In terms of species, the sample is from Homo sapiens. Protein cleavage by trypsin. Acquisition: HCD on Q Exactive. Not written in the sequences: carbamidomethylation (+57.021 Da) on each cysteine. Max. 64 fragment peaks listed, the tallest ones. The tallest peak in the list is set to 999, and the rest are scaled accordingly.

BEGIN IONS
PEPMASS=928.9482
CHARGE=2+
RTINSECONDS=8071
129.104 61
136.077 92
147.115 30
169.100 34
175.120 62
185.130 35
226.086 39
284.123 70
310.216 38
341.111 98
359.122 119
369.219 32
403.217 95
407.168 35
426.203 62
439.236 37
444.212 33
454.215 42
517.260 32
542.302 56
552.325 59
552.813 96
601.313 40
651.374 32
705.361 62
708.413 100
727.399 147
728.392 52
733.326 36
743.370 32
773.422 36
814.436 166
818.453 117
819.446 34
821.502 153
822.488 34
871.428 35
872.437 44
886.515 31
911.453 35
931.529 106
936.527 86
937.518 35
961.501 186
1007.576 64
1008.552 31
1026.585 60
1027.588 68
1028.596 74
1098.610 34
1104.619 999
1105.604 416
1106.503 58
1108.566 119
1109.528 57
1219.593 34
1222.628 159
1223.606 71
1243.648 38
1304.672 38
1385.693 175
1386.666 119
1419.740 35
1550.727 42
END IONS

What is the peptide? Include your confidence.
ENDIYNFFSPLNPMR [99%]

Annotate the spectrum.
y8 961.501
y11 1385.693
y7 814.436
y10 1222.628
y6 727.399
y9 1108.566
b3 359.122
b3-H2O 341.111
y3 403.217
immonium Y 136.077
y1 175.120
b2-H2O 226.086
y4 517.260

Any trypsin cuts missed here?
Missed cleavages: none.